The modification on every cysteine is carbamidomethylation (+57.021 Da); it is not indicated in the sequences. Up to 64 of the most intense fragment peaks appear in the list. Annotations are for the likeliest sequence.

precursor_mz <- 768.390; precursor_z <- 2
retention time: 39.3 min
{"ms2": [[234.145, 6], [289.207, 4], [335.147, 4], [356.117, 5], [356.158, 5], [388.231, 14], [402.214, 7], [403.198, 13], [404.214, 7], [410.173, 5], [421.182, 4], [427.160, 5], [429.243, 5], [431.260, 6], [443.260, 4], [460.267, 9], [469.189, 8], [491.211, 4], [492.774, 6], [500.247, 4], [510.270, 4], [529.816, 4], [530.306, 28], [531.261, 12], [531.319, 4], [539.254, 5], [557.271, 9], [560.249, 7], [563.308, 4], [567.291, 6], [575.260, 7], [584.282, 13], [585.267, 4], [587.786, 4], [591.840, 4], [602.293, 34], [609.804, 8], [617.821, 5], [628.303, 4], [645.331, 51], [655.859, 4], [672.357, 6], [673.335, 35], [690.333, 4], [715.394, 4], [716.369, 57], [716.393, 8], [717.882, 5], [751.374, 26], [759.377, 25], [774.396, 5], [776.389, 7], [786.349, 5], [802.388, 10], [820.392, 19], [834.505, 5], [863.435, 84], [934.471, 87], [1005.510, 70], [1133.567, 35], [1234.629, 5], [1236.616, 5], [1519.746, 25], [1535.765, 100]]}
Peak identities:
388.23 y(4)
530.31 y(6)
645.33 y(7)
716.37 y(8)
863.44 y(9)
934.47 y(10)
1005.51 y(11)
1133.57 y(12)
567.29 y(12)++
1234.63 y(13)
617.82 y(13)++
403.20 b(4)
531.26 b(5)
602.29 b(6)
673.34 b(7)
820.39 b(8)
628.30 y(7)-NH3
584.28 b(6)-H2O
585.27 b(6)-NH3
802.39 b(8)-H2O
759.38 precursor-H2O++
1535.77 precursor
Potential peptides: {"MGLTQAAFADAAGVGR": "very strong, 99%"}
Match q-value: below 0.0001 | Precursor neutral mass: 1534.765 Da

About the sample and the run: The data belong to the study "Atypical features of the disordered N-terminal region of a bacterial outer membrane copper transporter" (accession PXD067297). The sample under study is from Caulobacter vibrioides NA1000. Experimental condition: strain: NA1000; medium: PYE. The protease used was trypsin. Instrument = timsTOF Pro.